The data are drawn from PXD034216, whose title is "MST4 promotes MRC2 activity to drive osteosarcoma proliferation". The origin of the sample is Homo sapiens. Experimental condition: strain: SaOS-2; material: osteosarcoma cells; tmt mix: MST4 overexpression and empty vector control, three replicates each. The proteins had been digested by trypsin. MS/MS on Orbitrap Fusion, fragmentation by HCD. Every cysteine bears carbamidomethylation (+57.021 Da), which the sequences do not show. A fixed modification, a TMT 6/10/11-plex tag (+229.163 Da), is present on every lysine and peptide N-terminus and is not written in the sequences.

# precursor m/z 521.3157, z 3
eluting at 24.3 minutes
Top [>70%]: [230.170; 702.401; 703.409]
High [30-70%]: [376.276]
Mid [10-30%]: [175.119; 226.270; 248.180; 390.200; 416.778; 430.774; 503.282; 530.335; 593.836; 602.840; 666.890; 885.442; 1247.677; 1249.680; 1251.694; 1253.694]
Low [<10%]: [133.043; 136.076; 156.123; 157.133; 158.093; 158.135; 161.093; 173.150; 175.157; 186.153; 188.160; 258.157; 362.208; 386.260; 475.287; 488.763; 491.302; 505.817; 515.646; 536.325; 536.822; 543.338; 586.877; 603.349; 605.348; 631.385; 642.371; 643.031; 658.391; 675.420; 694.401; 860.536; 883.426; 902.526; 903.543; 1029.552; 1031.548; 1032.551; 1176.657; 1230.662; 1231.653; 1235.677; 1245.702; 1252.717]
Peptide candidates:
#1 CIKPNDK [0.99]
Modifications: only the fixed ones; Calculated monoisotopic mass: 1560.9266 Da; Mass error: -0.9 ppm; Explained intensity: 45%; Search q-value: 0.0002; Precursor neutral mass: 1560.925 Da; Order taken from the database: none
Fragment ions: 230.17: intact tag; 702.40: y_4+; 376.28: y_1+; 390.20: b_1+; 593.84: b_6++; 430.77: b_3++; 503.28: b_2+; 530.34: y_5++; 491.30: y_2+; 475.29: a_2+; 362.21: a_1+; 586.88: y_6++; 515.65: precursor-NH3+++; 133.04: imm. C(cam); 860.54: b_3+; 536.82: b_5++ isotope; 536.33: b_5++; 605.35: y_3+